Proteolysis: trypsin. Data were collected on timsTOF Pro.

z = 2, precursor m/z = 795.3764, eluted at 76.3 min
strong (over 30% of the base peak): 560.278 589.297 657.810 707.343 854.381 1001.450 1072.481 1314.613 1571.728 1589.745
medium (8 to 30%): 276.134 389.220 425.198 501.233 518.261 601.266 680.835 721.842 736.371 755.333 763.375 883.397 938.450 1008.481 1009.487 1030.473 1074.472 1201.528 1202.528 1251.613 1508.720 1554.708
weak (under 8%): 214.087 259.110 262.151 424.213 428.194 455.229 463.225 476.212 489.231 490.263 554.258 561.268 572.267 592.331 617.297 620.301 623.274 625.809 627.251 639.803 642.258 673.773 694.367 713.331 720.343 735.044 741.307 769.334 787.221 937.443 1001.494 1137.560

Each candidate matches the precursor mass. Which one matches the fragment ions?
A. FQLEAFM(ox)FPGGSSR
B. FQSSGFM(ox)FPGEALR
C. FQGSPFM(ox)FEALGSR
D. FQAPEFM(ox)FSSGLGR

Selected: A, FQLEAFM(ox)FPGGSSR. The b and y ions that match come to 20 for A, 4 for B, 5 for C and 5 for D.

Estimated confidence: 99%
Peak identities:
b2-NH3 259.11
y2 262.15
b2 276.13
b3 389.22
y5 463.23
a4 490.26
y9²⁺ 501.23
b4 518.26
y6 560.28
b5-NH3 572.27
b5 589.30
y11²⁺ 601.27
y12-CH4SO²⁺ 625.81
y12²⁺ 657.81
y7 707.34
y13-NH3²⁺ 713.33
y13²⁺ 721.84
b6 736.37
p-CH4SO²⁺ 763.38
y8 854.38
b7 883.40
y9 1001.45
b8 1030.47
y10 1072.48
y11 1201.53
y11 M+1 1202.53
y12 1314.61
p 1589.75